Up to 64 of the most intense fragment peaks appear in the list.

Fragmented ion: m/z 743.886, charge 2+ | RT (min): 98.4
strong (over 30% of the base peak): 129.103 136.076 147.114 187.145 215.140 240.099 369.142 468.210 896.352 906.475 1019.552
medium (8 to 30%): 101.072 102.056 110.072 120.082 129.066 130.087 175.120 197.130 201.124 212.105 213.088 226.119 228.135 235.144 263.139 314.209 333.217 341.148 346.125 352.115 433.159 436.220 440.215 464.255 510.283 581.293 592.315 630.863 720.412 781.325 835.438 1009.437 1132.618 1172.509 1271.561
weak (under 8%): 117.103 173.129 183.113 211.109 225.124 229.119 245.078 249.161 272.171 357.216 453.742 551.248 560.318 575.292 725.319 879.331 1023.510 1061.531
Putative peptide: (pyro)-QQEVIADKQMSVK
Assignment confidence: very strong, 99%
Modifications: cyclisation to pyroglutamate on the N-terminus; Theoretical neutral mass: 1485.7497 Da; Matched intensity: 53%; Source protein: Cytoplasmic dynein 1 heavy chain 1 (DYNC1H1, Q14204); Residues: 3267-3279; Taxon: Homo sapiens; Measured neutral mass: 1485.757 Da
Peak identities:
- y1, 147.114
- y3, 333.217
- y4, 464.255
- y5, 592.315
- y6, 720.412
- y7, 835.438
- y8, 906.475
- y8++, 453.742
- y9, 1019.552
- y9++, 510.283
- b2, 240.099
- b3, 369.142
- b4, 468.210
- b5, 581.293
- b9, 1023.510
- y1-H2O, 129.103
- y1-NH3, 130.087
- y5-NH3, 575.292
- b3-NH3, 352.115
- a2, 212.105
- a3, 341.148
- a4, 440.215
- int. EV-CO, 201.124
- int. EV-H2O, 211.109
- int. EV, 229.119
- Imm-Q, 101.072
- Imm-E, 102.056

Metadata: The material is from Homo sapiens. Experimental condition: material: cell line; strain: IOSE397. Peptides were produced with trypsin as the protease. Fragmentation = HCD.